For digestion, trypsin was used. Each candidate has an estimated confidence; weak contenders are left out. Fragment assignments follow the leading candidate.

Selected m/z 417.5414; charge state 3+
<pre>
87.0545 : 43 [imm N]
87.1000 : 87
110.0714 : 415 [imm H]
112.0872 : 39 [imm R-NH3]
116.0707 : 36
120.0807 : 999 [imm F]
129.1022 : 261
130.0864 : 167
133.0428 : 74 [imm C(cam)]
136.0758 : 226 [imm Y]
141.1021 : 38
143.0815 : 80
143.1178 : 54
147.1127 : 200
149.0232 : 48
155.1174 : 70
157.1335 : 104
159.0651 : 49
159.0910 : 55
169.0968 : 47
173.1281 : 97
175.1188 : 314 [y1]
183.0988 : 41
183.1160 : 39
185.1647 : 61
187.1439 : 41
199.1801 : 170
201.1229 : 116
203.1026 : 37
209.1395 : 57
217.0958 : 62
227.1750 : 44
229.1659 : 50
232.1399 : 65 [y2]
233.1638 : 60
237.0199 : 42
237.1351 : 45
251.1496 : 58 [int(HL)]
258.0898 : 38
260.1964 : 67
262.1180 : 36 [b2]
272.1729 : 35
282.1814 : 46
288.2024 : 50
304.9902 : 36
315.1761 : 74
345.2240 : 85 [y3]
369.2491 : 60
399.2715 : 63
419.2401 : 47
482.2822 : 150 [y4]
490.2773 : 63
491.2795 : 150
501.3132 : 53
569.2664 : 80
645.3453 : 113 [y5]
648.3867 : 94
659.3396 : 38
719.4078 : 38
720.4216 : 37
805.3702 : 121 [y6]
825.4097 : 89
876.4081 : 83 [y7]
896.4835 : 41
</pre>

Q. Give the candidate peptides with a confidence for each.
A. FNLAC(+57.02)YHLGR
Certainty: 99%

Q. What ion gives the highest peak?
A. The identity of the m/z 120.0807 peak is imm F: the immonium ion of phenylalanine.

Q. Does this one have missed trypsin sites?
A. No, none.